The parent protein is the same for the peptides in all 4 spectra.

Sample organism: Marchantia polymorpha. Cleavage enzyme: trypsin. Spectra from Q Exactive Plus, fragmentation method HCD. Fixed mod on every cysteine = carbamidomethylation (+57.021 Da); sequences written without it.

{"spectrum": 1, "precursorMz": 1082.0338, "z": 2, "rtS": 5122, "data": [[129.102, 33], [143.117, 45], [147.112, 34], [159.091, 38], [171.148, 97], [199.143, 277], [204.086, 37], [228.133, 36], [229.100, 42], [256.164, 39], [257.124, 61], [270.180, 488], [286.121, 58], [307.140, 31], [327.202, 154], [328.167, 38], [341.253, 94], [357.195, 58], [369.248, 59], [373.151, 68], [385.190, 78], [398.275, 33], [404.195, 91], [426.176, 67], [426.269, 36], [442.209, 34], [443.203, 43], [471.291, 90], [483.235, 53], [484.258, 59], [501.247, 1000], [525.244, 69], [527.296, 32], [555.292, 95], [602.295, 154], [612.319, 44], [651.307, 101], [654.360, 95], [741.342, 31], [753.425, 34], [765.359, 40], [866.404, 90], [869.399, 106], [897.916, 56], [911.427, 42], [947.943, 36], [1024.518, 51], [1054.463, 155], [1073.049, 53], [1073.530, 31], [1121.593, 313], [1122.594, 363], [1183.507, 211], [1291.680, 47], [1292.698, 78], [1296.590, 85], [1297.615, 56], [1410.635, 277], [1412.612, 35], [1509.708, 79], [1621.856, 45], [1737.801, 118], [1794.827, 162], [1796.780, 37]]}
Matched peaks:
y_1-H2O	129.10
y_1	147.11
a_2	171.15
b_2	199.14
internal NI	228.13
internal PM	229.10
b_3	270.18
internal GPM	286.12
y_2	307.14
internal VNI	327.20
internal PMV	328.17
a_4	341.25
b_4	369.25
internal VGPM	385.19
a_5	398.28
y_3	404.20
b_5	426.27
internal PMVN	442.21
y_4-H2O	483.24
y_4	501.25
internal PMVNI	555.29
y_5	602.30
b_7	654.36
b_8	753.43
y_6	765.36
y_7	866.40
y_15^2+	869.40
y_16^2+	897.92
y_9	1054.46
y_10	1183.51
y_11	1296.59
y_12	1410.64
y_13	1509.71
y_15	1737.80
y_16	1794.83
Top candidate: VVAVGPMVNIEGMTYTPPCK - 99%

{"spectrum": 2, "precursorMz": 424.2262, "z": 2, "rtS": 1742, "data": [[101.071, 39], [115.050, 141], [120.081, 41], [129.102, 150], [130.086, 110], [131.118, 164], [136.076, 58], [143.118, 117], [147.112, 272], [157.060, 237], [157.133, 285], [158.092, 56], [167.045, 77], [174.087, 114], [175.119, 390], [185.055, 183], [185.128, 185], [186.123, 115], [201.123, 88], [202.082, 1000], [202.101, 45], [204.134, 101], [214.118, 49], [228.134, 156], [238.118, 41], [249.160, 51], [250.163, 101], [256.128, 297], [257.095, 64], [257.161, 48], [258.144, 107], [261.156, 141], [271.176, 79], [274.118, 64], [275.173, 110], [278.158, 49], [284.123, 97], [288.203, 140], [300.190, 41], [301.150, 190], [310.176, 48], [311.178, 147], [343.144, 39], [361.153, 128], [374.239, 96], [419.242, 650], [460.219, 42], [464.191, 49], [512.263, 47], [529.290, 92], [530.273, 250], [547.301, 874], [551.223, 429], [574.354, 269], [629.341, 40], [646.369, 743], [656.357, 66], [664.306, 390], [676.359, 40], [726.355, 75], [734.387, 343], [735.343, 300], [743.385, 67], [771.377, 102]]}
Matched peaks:
imm Q	101.07
y_1-NH3	158.09
a_2	174.09
y_1	175.12
b_2-NH3	185.06
internal NV-CO	186.12
b_2	202.08
internal NV	214.12
internal VQ	228.13
y_2-NH3	271.18
b_3-NH3	284.12
y_2	288.20
b_3	301.15
y_3	419.24
y_4-H2O	529.29
y_4-NH3	530.27
y_4	547.30
y_5-NH3	629.34
y_5	646.37
y_6-NH3	743.39
Top candidate: SNVQMLR - 99%

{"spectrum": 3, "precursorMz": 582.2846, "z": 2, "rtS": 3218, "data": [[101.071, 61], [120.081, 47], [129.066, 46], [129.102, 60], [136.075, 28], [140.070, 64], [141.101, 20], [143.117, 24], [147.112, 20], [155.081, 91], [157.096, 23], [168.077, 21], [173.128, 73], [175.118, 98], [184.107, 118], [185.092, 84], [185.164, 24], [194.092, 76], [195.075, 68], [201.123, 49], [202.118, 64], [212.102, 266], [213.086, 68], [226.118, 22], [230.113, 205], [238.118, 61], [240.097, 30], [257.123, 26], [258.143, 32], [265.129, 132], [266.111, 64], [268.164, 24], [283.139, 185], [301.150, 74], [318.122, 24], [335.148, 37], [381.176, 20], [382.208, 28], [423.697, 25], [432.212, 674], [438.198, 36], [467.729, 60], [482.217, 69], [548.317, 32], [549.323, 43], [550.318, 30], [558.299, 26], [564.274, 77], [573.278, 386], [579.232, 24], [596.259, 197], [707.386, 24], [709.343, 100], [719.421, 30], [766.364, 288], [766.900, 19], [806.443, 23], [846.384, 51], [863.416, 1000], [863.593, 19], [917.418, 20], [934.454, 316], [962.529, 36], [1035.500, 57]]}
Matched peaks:
a_1	101.07
imm F	120.08
internal PG	155.08
y_1	175.12
a_2	202.12
b_2-H2O	212.10
b_2-NH3	213.09
internal APG	226.12
b_2	230.11
internal PGL	268.16
b_3-H2O	283.14
b_3	301.15
y_2-NH3	318.12
y_2	335.15
b_4-NH3	381.18
internal PGLN	382.21
y_7-NH3^2+	423.70
y_7^2+	432.21
b_5-NH3	438.20
y_8^2+	467.73
y_3	482.22
precursor-H2O^2+	573.28
y_4-NH3	579.23
y_4	596.26
y_5	709.34
y_6	766.36
y_7-NH3	846.38
y_7	863.42
y_8-NH3	917.42
y_8	934.45
y_9	1035.50
Top candidate: QTAPGLNFCR - 99%

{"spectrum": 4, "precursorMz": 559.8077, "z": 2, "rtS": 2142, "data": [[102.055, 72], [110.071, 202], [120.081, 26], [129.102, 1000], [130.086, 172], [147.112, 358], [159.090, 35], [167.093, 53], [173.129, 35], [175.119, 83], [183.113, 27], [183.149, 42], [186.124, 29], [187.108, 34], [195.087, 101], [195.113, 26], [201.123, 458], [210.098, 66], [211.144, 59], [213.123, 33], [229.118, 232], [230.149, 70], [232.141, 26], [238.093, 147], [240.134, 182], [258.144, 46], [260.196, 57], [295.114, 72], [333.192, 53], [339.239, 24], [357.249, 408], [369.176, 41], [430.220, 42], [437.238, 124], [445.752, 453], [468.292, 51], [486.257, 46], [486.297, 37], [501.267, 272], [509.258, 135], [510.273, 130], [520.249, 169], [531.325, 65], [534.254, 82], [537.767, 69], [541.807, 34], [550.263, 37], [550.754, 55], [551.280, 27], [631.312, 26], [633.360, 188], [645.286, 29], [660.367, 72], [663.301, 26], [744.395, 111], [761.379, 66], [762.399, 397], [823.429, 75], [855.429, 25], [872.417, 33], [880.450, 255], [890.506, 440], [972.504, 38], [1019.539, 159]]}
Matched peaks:
imm E	102.06
imm F	120.08
y_1-H2O	129.10
y_1-NH3	130.09
y_1	147.11
internal PL-CO	183.15
a_2	201.12
internal PL	211.14
b_2	229.12
internal EK-CO	230.15
internal EK-H2O	240.13
internal EK	258.14
y_2	260.20
y_3-H2O	339.24
y_3	357.25
y_7-NH3^2+	437.24
y_7^2+	445.75
b_4	486.26
y_4	486.30
y_8-H2O^2+	501.27
y_8^2+	510.27
internal EKEF	534.25
y_5	633.36
y_6-H2O	744.40
y_6	762.40
y_7	890.51
b_8	972.50
y_8	1019.54
Top candidate: VEKEFEPLK - 99%

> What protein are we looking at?
Glycosyltransferase (AXG93_2415s1120, A0A176VVU5).

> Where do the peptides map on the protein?
VEKEFEPLK (100-108), QTAPGLNFCR (176-185), VVAVGPMVNIEGMTYTPPCK (249-268), SNVQMLR (448-454).

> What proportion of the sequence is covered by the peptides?
Residue count: 46 covered of 483 total (10%).